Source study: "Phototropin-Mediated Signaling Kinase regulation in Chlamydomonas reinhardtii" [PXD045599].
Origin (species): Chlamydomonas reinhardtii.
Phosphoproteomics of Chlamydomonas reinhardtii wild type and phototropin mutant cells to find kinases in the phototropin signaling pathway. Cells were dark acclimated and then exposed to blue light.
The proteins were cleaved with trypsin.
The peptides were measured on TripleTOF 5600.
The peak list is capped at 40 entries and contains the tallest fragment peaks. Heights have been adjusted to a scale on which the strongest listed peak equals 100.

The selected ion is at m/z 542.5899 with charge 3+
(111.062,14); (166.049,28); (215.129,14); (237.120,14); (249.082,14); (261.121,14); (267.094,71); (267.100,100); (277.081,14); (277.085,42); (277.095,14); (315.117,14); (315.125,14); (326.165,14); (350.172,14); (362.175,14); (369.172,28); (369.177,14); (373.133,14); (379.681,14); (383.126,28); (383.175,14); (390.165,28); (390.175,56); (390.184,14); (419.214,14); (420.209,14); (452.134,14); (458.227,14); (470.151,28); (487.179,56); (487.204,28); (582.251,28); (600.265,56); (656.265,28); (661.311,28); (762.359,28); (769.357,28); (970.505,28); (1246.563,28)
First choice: NAEGDIVSAIM[+15.9949]ELTM[+15.9949]
Posterior probability: 0.99
Theoretical neutral mass: 1624.7324 Da
Error: +9.5 ppm
Source protein: NAC-A/B domain-containing protein (CHLRE_15g635600v5, A0A2K3CWF7)
Species: Chlamydomonas reinhardtii
Observed mass: 1624.748 Da
Fragment assignments:
y2	267.10
y5	656.27
y6	769.36
b5	487.18
b6	600.27
b12	1246.56
y3-H2O	362.18
b5-NH3	470.15
b6-H2O	582.25
int(AEGD)	373.13